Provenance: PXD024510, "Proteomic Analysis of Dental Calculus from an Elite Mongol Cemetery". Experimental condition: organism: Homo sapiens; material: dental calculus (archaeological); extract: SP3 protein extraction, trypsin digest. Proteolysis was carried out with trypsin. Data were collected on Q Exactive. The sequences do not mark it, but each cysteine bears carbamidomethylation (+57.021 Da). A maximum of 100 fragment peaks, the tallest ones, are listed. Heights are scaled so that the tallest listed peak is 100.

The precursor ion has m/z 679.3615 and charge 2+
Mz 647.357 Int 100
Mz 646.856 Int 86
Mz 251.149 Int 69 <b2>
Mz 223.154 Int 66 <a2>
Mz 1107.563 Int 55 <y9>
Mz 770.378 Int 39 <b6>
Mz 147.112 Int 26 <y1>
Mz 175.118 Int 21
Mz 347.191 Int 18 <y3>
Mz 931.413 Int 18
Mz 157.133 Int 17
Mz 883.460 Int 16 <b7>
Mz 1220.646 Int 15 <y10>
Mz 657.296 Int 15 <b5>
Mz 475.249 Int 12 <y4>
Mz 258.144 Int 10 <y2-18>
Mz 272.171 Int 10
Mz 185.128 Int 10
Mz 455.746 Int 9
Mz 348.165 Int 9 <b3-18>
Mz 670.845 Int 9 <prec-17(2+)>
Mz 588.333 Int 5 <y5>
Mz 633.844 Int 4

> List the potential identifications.
HLDQYLIQAEK
Confidence in the match: very high, 99%

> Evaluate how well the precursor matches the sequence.
Against the calculated m/z of 679.3592, the error is +3.4 ppm.

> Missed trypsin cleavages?
It has none.

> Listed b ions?
b2, b5, b6 and b7.